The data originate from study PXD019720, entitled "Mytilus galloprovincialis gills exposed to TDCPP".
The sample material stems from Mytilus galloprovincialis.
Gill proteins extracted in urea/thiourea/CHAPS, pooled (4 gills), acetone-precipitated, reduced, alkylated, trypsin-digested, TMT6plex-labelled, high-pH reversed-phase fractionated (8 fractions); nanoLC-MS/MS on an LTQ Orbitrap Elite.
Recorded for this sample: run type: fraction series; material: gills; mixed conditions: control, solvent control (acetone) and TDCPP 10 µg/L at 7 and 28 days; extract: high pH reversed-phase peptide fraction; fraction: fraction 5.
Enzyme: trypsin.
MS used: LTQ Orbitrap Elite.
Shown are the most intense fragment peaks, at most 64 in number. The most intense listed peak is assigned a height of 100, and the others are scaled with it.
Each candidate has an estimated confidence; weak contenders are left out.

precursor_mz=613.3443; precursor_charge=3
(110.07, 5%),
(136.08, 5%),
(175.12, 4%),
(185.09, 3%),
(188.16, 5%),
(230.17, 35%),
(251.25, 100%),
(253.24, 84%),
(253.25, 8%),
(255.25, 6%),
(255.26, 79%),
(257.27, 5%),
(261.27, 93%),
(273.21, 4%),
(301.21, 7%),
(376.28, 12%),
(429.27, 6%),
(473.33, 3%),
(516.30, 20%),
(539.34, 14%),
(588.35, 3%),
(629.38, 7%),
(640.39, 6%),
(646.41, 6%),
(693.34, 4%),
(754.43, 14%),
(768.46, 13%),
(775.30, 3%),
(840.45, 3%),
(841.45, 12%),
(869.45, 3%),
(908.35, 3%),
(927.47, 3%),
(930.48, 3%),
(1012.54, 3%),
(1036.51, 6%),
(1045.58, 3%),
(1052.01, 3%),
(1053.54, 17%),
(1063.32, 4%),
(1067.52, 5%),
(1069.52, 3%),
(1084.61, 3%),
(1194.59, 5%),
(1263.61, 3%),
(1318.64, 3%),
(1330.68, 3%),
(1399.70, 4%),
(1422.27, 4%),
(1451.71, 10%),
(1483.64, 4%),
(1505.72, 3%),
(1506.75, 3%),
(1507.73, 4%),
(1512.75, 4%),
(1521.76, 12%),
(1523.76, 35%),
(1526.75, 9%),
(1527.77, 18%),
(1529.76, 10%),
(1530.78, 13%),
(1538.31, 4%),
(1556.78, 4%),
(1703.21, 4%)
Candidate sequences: {"[+229.1629]-AQSIRPSDNTYK[+229.1629]": "near certain"}
Mods: a TMT 6/10/11-plex tag on the N-terminus and a TMT 6/10/11-plex tag on K12
Chemical formula: C74[13C]8H134N20[15N]2O25
Calculated mass: 1837.0100 Da
Matched intensity: 22%
Backbone bonds with an ion: 10 of 11
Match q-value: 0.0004
Source protein: Calponin-homology (CH) domain-containing protein (MGAL_10B049291, A0A8B6DES3)
Residues: 559-570
Organism: Mytilus galloprovincialis
Observed mass: 1837.011 Da
Matched peaks:
m/z 136.08: immonium Y
m/z 230.17: cleaved tag
m/z 273.21: a1
m/z 301.21: b1
m/z 376.28: y1
m/z 429.27: b2
m/z 516.30: b3
m/z 539.34: y2
m/z 629.38: b4
m/z 640.39: y3
m/z 754.43: y4
m/z 768.46: b5-NH3
m/z 869.45: y5
m/z 1036.51: y7-NH3
m/z 1053.54: y7